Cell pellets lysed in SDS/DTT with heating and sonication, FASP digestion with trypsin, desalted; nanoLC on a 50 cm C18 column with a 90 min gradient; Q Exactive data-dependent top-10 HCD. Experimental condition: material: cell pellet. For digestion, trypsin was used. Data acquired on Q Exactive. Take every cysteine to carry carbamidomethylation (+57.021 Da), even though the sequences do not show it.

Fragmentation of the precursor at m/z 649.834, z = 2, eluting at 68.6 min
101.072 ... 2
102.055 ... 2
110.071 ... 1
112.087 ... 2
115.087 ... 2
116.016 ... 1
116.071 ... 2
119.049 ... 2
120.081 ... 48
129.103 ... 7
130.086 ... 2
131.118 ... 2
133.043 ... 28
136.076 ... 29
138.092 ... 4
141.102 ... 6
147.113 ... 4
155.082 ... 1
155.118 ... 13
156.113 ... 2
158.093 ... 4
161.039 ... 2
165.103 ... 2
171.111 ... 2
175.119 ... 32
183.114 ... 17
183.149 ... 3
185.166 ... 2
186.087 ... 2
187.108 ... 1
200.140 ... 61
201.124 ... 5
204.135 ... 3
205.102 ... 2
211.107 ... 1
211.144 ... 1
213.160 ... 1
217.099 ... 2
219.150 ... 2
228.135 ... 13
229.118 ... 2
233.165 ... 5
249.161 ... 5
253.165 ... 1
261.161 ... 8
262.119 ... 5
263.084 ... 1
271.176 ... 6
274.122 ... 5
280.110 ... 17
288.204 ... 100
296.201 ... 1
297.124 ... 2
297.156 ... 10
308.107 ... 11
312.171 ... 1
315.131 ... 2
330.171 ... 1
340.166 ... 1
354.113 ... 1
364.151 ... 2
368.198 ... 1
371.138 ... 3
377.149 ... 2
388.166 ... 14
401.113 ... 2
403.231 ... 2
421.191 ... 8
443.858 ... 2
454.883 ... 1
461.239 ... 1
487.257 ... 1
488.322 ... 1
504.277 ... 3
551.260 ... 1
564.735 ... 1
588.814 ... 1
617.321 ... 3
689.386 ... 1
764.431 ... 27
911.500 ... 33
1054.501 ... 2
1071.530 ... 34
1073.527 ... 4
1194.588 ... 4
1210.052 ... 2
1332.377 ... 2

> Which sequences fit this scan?
NLCFLFTDIR (0.99)

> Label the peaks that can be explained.
immonium R-NH3 112.09; immonium F 120.08; immonium C(cam) 133.04; y1-NH3 158.09; y1 175.12; a2 200.14; int DI-CO 201.12; b2-NH3 211.11; b2 228.14; int DI 229.12; int FL-CO 233.17; int FL 261.16; y2-NH3 271.18; int LC 274.12; int CF-CO 280.11; y2 288.20; int CF 308.11; int FTD 364.15; b3-NH3 371.14; b3 388.17; y3 403.23; int LCF 421.19; y4-NH3 487.26; y4 504.28; y6 764.43; y7 911.50; y8-NH3 1054.50; y8 1071.53